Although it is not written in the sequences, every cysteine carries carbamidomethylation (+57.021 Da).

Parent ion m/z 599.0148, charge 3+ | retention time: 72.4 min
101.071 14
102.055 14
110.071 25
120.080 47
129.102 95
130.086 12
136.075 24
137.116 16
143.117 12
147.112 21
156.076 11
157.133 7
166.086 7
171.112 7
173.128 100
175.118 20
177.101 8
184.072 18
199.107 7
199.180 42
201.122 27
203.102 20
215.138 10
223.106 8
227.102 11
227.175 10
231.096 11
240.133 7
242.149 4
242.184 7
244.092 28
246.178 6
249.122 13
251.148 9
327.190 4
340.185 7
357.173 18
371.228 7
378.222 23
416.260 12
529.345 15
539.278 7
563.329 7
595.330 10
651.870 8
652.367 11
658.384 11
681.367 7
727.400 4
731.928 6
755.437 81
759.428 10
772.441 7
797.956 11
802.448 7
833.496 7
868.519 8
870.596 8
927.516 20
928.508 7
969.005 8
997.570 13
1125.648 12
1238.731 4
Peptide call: TVDQLIKELPELLQR
Probability: 0.99
Modified residues: none
Molecular formula: C80H139N21O25
Theoretical neutral mass: 1794.0251 Da
Precursor mass error: -1.4 ppm
Matched intensity: 44%
Bonds covered: 10 of 14
Protein match: Programmed cell death 6-interacting protein (PDCD6IP, Q8WUM4)
Protein positions: 432-446
Precursor neutral mass: 1794.023 Da
Order taken from the database: T1-V2, D3-L5, L13-Q14
Fragment assignments: {"Q immonium": 101.071, "E immonium": 102.055, "a2": 173.128, "y1": 175.118, "b2": 201.122, "internal ELP": 340.185, "internal DQL": 357.173, "internal IKE": 371.228, "y6²⁺": 378.222, "y3": 416.260, "y4": 529.345, "b5-H2O": 539.278, "y9²⁺": 563.329, "b6-H2O": 652.367, "y5": 658.384, "y12-NH3²⁺": 731.928, "y6": 755.437, "y13²⁺": 797.956, "b14-NH3²⁺": 802.448, "y7": 868.519, "b8": 927.516, "y8": 997.570, "y9": 1125.648, "y10": 1238.731}

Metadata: Sample from Homo sapiens. Conditions of this sample: material: cell lysate; method: SILAC, Q Exactive; silac pair: MCF-10A vs MCF-7. Fragment ions were generated by HCD.